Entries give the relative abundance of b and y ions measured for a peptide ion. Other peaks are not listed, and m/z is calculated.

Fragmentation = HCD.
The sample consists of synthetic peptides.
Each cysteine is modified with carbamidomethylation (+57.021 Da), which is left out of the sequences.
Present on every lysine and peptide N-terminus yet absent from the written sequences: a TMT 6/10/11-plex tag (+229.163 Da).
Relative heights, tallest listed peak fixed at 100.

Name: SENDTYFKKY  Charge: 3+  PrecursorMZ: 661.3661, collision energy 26
317.202 5 b1
446.245 8 b2
448.802 4 y3++
522.336 10 y4++
539.339 7 y2
603.868 9 y5++
654.392 100 y6++
675.315 52 b4
711.905 4 y7++
722.380 7 b8++
768.927 10 y8++
833.448 7 y9++
896.597 2 y3
939.426 3 b6
1043.665 2 y4
1086.494 2 b7

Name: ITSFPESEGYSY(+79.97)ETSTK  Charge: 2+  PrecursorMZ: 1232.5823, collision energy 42
343.254 91 b1
376.276 58 y1
444.302 73 b2
477.323 35 y2
531.334 100 b3
564.355 33 y3
665.403 28 y4
678.402 45 b4
775.455 4 b5
794.446 16 y5
904.498 13 b6
991.530 6 b7
1037.475 6 y6
1120.572 7 b8
1124.507 8 y7
1177.594 5 b9
1287.571 3 y8
1344.592 3 y9

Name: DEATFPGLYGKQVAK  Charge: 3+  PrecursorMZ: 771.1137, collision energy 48
345.197 93 b1
376.276 40 y1
447.313 35 y2
474.240 100 b2
544.863 2 y6++
545.277 74 b3
546.381 19 y3
646.325 59 b4
674.440 10 y4
759.974 2 y10++
793.393 26 b5
890.446 2 b6
947.467 9 b7
1060.551 2 b8
1088.719 2 y6

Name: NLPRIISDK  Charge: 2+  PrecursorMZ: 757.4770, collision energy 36
344.213 21 b1
376.276 100 y1
457.297 21 b2
491.303 4 y2
529.332 12 y7++
569.843 19 b8++
578.335 12 y3
585.874 5 y8++
691.419 11 y4
710.451 5 b4
804.503 6 y5
1057.657 8 y7
1138.678 73 b8

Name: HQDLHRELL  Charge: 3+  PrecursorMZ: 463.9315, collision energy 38
132.102 21 y1
184.118 22 b1++
248.147 24 b2++
305.661 92 b3++
334.198 38 y5++
367.229 82 b1
390.740 12 y6++
430.732 4 b5++
495.288 18 b2
508.783 14 b6++
530.330 30 y4
573.304 22 b7++
610.315 100 b3
667.389 68 y5
723.399 14 b4
780.473 25 y6
860.458 4 b5
895.500 11 y7
1023.558 7 y8